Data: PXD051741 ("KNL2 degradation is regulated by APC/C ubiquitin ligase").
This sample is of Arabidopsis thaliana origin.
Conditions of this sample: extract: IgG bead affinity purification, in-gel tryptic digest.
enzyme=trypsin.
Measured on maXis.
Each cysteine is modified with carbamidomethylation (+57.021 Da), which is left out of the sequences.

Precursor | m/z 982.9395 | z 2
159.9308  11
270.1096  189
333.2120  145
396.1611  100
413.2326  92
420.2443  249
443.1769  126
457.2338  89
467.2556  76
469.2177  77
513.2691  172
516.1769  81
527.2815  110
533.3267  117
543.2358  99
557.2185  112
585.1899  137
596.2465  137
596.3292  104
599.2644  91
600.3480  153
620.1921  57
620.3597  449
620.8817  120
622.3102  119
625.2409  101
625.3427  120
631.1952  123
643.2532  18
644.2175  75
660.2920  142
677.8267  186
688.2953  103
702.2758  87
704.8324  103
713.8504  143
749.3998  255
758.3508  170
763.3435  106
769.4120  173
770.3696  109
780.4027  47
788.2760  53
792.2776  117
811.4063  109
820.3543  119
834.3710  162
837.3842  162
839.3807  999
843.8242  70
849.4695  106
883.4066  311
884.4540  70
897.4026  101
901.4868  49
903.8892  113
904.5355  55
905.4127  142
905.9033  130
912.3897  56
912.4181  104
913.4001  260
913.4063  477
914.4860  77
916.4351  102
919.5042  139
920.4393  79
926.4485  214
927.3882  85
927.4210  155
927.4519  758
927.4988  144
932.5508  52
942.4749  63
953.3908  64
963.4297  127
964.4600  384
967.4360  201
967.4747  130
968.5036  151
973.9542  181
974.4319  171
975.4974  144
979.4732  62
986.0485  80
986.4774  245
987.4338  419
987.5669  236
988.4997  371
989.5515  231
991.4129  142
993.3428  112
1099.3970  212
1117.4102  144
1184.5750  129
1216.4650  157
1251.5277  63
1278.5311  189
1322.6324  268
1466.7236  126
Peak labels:
y_15²⁺	839.3807
y_6	620.3597
y_7	749.3998
y_4	420.2443
b_10-H2O	1099.3970
b_3-H2O	270.1096
parent-NH3²⁺	974.4319
b_11	1216.4650
y_3	333.2120
b_10	1117.4102
y_9	919.5042
int. SPEE	443.1769
int. PEECD	631.1952
y_5	533.3267
b_6-H2O	625.2409
int. PEEC	516.1769
y_9-H2O	901.4868
b_6	643.2532
Possible identities: {"EASPEECDQAVESLSSVK": "99%"}
PTMs: only the fixed ones; Error: -1.8 ppm; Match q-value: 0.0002; Precursor neutral mass: 1963.864 Da; Residues whose order the peaks leave open: E1-S3, P4-E6, C7-Q9, S16-K18